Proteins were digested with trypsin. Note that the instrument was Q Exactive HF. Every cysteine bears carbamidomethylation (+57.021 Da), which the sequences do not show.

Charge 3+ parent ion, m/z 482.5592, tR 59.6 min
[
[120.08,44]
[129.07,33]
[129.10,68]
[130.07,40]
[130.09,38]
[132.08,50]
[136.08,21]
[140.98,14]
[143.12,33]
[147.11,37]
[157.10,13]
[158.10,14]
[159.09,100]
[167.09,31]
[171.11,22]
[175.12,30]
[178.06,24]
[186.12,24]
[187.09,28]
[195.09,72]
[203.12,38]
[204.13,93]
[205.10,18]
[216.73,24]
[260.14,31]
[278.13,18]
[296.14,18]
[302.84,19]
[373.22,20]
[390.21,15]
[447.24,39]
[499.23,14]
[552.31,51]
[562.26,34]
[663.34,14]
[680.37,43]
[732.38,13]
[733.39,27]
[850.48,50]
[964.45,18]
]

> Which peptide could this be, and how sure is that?
1) TWGHTMAVDGWGK [99%]

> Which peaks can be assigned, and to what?
  129.10 y1-H2O
  130.09 y1-NH3
  147.11 y1
  159.09 W immonium
  186.12 y2-H2O
  204.13 y2
  260.14 a2
  278.13 internal-GHT-H2O
  296.14 internal-GHT
  390.21 y3
  447.24 y4
  562.26 y5
  732.38 y7

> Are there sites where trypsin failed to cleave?
The peptide contains none.